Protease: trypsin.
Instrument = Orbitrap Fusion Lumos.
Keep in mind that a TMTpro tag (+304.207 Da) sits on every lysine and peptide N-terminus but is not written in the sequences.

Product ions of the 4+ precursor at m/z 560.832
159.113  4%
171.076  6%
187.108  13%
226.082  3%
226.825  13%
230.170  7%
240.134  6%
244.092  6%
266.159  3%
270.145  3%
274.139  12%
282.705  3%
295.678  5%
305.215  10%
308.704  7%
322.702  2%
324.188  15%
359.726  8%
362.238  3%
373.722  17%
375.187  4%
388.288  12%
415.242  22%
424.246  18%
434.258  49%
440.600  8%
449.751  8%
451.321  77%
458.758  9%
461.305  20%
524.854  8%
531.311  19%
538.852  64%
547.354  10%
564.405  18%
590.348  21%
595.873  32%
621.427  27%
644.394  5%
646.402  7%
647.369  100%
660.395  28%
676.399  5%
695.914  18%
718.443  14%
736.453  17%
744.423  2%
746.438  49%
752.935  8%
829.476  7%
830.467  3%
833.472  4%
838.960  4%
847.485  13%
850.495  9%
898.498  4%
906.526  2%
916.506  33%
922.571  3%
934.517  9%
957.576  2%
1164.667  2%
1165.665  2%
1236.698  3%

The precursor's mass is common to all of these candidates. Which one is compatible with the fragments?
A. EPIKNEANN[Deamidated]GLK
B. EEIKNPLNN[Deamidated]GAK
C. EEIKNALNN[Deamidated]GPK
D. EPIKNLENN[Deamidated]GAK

A
b and y ions matched in the spectrum: 15 for A, 3 for B, 2 for C and 6 for D.

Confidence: secure
Fragment matches: 226.082 internal NE-H2O, 244.092 internal NE, 282.705 y2^2, 305.215 intact tag, 434.258 b1, 451.321 y1, 531.311 b2, 538.852 b4^2, 547.354 internal KN, 564.405 y2, 595.873 b5^2, 621.427 y3, 644.394 b3, 660.395 b6^2, 676.399 internal KNE, 695.914 b7^2, 718.443 y4-H2O, 736.453 y4, 744.423 b8-NH3^2, 752.935 b8^2, 833.472 y5-NH3, 838.960 b10^2, 850.495 y5, 957.576 internal PIKNEA